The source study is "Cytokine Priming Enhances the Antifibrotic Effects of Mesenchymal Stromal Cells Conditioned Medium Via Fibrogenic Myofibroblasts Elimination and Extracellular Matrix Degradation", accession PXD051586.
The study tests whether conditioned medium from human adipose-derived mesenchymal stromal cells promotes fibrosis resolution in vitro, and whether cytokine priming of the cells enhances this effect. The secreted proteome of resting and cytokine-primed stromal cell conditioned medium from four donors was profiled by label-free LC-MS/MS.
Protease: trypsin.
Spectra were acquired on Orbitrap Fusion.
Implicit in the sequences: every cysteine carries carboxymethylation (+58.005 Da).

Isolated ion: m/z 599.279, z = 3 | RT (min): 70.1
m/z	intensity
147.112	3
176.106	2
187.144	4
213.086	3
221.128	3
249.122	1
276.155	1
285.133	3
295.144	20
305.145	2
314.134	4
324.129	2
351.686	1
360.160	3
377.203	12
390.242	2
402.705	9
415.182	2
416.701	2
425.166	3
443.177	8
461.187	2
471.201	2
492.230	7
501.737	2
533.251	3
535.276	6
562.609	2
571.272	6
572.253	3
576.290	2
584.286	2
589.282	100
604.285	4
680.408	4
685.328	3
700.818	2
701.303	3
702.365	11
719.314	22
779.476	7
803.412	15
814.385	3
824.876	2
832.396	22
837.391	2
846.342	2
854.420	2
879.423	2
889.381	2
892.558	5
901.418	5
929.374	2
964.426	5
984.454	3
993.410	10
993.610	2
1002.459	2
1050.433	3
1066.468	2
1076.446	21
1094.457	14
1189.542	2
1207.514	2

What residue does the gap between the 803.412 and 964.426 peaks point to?
The step is 161.014; cysteine (C) with carboxymethylation has residue mass 161.015 and matches it.

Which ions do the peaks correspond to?
147.112 -> y1+; 276.155 -> y2+; 377.203 -> y3+; 492.230 -> y4+; 589.282 -> y5+; 295.144 -> y5++; 702.365 -> y6+; 351.686 -> y6++; 803.412 -> y7+; 964.426 -> y8+; 700.818 -> y12++; 824.876 -> y14++; 249.122 -> b2+; 533.251 -> b4+; 604.285 -> b5+; 719.314 -> b6+; 360.160 -> b6++; 832.396 -> b7+; 416.701 -> b7++; 993.410 -> b8+; 1094.457 -> b9+; 571.272 -> y5-H2O+; 572.253 -> y5-NH3+; 701.303 -> b6-H2O+; 814.385 -> b7-H2O+; 1076.446 -> b9-H2O+; 1189.542 -> b10-H2O+; 221.128 -> a2+; 576.290 -> a5+; 1066.468 -> a9+; 213.086 -> internal-PD; 285.133 -> internal-FH; 314.134 -> internal-PDT; 324.129 -> internal-HAD; 443.177 -> internal-PDTE; 471.201 -> internal-FHAD

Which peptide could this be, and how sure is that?
FTFHADICTLPDTEK
Confidence: 0.99
Alternative assignments: none

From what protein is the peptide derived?
Albumin (ALB, P02769, Bos taurus), residues 530 to 544.

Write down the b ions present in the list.
b2, b4, b5, b6, b7, b8 and b9.